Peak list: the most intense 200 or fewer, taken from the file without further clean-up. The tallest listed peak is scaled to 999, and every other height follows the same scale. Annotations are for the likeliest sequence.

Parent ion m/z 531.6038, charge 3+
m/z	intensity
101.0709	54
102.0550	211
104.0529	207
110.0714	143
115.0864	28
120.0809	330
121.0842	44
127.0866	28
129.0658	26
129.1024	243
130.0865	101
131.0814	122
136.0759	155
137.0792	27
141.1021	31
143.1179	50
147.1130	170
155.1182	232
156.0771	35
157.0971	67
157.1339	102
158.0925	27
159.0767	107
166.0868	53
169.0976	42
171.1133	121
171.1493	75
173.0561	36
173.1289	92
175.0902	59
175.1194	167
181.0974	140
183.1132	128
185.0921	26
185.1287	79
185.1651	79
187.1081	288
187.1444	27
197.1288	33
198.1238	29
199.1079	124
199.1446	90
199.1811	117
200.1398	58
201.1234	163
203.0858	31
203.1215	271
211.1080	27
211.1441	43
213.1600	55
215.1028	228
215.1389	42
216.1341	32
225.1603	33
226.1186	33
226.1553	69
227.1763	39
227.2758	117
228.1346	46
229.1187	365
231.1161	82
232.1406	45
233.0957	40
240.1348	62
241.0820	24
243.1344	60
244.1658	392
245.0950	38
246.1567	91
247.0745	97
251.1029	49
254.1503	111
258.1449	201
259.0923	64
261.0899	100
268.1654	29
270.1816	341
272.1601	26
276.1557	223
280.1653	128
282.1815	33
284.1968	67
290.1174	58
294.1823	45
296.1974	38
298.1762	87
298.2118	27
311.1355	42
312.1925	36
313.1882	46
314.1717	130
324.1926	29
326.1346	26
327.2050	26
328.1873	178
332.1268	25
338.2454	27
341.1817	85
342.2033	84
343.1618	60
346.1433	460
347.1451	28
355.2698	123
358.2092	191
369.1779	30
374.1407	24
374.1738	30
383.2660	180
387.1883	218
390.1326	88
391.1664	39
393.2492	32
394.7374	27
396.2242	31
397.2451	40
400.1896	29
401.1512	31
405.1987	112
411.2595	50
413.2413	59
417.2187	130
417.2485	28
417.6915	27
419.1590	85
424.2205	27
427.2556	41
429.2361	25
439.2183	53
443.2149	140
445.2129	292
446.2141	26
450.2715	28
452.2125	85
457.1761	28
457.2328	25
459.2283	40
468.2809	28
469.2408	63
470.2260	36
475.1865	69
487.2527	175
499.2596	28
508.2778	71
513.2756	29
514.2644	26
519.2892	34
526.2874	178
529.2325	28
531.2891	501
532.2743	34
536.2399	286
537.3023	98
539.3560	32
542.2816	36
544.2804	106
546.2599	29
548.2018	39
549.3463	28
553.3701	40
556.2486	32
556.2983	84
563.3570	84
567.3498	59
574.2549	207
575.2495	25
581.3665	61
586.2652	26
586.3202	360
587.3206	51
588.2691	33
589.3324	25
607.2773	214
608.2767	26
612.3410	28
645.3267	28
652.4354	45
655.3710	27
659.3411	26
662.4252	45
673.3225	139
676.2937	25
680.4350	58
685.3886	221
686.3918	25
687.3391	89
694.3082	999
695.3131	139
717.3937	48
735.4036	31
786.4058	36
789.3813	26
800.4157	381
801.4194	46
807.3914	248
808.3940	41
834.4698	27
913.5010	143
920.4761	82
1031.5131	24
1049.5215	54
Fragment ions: 147.1130 -> y1 | 276.1557 -> y2 | 405.1987 -> y3 | 536.2399 -> y4 | 607.2773 -> y5 | 694.3082 -> y6 | 807.3914 -> y7 | 920.4761 -> y8 | 1049.5215 -> y9 | 231.1161 -> b2 | 346.1433 -> b3 | 445.2129 -> b4 | 544.2804 -> b5 | 673.3225 -> b6 | 786.4058 -> b7 | 129.1024 -> y1-H2O | 130.0865 -> y1-NH3 | 258.1449 -> y2-H2O | 387.1883 -> y3-H2O | 676.2937 -> y6-H2O | 789.3813 -> y7-H2O | 1031.5131 -> y9-H2O | 203.1215 -> a2 | 417.2187 -> a4 | 645.3267 -> a6 | 254.1503 -> internal ISA-H2O | 272.1601 -> internal ISA | 290.1174 -> internal SAM | 314.1717 -> internal DVV | 324.1926 -> internal VEL-H2O | 328.1873 -> internal VVE | 332.1268 -> internal AME | 342.2033 -> internal VEL | 390.1326 -> internal MEE | 419.1590 -> internal SAME | 443.2149 -> internal DVVE | 102.0550 -> Imm-E | 104.0529 -> Imm-M | 347.1451 -> b3 13C | 446.2141 -> b4 13C | 608.2767 -> y5 13C | 695.3131 -> y6 13C | 808.3940 -> y7 13C
Likeliest peptide: VMDVVELISAMEEK - 0.99
Mods: none
Molecular formula: C68H117N15O24S2
Share of listed intensity explained: 34%
Precursor neutral mass: 1591.790 Da

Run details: enzyme=trypsin. Acquired with HCD fragmentation.